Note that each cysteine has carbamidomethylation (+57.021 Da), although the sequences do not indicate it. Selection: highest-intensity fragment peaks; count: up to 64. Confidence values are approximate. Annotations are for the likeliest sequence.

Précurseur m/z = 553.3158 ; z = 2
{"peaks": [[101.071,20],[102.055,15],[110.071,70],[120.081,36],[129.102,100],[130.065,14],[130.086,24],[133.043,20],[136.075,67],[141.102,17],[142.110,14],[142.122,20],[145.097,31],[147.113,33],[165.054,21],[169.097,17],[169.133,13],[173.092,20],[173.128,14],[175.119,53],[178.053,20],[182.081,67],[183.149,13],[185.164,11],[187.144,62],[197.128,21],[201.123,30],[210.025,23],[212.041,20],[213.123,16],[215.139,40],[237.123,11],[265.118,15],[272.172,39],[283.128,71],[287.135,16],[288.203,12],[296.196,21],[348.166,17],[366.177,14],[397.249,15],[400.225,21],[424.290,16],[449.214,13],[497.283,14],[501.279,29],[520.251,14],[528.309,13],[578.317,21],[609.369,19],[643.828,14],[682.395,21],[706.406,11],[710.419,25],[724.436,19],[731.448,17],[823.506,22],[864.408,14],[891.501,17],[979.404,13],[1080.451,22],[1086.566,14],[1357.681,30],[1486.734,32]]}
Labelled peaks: 101.071 Q immonium | 136.075 Y immonium | 182.081 y1 | 187.144 a2 | 197.128 b2-H2O | 215.139 b2 | 265.118 y2-H2O | 283.128 y2 | 287.135 int TGQ | 296.196 int PVV | 400.225 b4 | 424.290 int KPVV | 528.309 b5 | 578.317 y5 | 706.406 y6 | 724.436 b7 | 823.506 b8 | 891.501 y8
Candidates:
1. ITGQKPVVTY (very strong)
Chemical formula: C51H84N12O15
Bond coverage: 6 of 9
Cleavage: one end was not made by the enzyme
Order not shown by the fragments: I1-T2, G3-Q4, P6-V7

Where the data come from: Digestion: trypsin. These are deconvoluted peaks, so an ion of higher charge, the precursor included, can appear at its 1+ m/z.